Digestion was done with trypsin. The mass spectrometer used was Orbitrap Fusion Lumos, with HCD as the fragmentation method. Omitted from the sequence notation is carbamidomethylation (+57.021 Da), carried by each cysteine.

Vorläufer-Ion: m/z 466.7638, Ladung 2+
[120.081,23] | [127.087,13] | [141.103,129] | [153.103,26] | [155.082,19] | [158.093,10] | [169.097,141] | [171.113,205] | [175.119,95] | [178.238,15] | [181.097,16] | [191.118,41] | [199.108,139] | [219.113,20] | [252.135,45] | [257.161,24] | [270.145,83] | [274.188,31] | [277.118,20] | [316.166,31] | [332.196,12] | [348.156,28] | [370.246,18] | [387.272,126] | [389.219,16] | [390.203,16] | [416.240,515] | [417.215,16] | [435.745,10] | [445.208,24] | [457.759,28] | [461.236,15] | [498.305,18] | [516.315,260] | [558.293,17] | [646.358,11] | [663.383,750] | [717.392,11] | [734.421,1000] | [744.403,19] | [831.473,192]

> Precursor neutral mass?
Subtract 1.00728 from the m/z and multiply the result by 2: 931.513 Da.

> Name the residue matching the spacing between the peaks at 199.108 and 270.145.
The observed gap, 71.037, agrees with the residue mass of alanine (A), 71.037.

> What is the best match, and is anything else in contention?
TPAFELVR, 0.99

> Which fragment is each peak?
| m/z | ion |
|---|---|
| 175.119 | y1 |
| 274.188 | y2 |
| 387.272 | y3 |
| 516.315 | y4 |
| 663.383 | y5 |
| 332.196 | y5 2+ |
| 734.421 | y6 |
| 831.473 | y7 |
| 416.240 | y7 2+ |
| 199.108 | b2 |
| 270.145 | b3 |
| 417.215 | b4 |
| 158.093 | y1-NH3 |
| 257.161 | y2-NH3 |
| 370.246 | y3-NH3 |
| 498.305 | y4-H2O |
| 646.358 | y5-NH3 |
| 717.392 | y6-NH3 |
| 181.097 | b2-H2O |
| 252.135 | b3-H2O |
| 171.113 | a2 |
| 389.219 | a4 |
| 457.759 | precursor-H2O 2+ |
| 141.103 | internal-PA-CO |
| 169.097 | internal-PA |
| 191.118 | internal-AF-CO |
| 219.113 | internal-AF |
| 277.118 | internal-FE |
| 316.166 | internal-PAF |
| 348.156 | internal-AFE |
| 390.203 | internal-FEL |
| 445.208 | internal-PAFE |
| 461.236 | internal-AFEL |
| 558.293 | internal-PAFEL |
| 120.081 | imm. F |

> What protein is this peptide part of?
Carbon monoxide dehydrogenase/acetyl-CoA synthase subunit alpha (P27988), residues 347 to 354 (not unique: other genes encoding it, 1).

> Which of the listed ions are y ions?
y1, y2, y3, y4, y5, y6 and y7.

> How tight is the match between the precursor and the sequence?
Error +0.4 ppm vs. calculated m/z 466.7636.